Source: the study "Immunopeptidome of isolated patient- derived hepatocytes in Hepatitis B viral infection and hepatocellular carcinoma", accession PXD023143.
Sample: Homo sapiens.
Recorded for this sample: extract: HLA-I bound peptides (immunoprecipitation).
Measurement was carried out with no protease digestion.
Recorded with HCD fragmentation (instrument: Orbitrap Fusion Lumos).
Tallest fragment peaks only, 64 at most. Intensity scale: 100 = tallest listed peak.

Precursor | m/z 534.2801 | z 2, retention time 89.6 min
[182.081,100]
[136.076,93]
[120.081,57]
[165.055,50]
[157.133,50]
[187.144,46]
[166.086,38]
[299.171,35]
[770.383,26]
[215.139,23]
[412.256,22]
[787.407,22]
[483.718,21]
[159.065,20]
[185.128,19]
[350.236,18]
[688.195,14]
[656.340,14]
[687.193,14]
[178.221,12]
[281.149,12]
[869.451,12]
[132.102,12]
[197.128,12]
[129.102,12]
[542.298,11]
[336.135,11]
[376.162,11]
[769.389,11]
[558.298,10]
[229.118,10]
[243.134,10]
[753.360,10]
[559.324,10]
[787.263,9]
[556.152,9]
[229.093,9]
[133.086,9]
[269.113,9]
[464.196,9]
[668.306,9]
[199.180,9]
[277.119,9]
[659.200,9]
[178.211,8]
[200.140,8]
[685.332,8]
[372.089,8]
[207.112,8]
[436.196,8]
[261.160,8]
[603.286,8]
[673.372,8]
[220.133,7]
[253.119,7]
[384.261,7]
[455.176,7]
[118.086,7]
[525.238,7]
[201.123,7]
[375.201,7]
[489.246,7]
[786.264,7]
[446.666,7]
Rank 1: ALNLFNNVY
Posterior probability: 0.99
Mods: none; Monoisotopic mass: 1066.5447 Da; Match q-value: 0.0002; Source protein: Clustered mitochondria protein homolog (CLUH, O75153); Location: 1004-1012; Species: Homo sapiens; Measured neutral mass: 1066.546 Da; Residues whose order the peaks leave open: A1-L2
Peak identities: Imm-F 120.081 | Imm-Y 136.076 | a2 157.133 | y1 182.081 | b2 185.128 | NN internal 229.093 | LF internal 261.160 | y2 281.149 | b3 299.171 | NLF internal 375.201 | FNN internal 376.162 | a4 384.261 | b4 412.256 | NLFN internal 489.246 | b5-NH3 542.298 | b5 559.324 | b6-NH3 656.340 | b6 673.372 | y6 769.389 | b7-NH3 770.383 | b7 787.407 | b8-NH3 869.451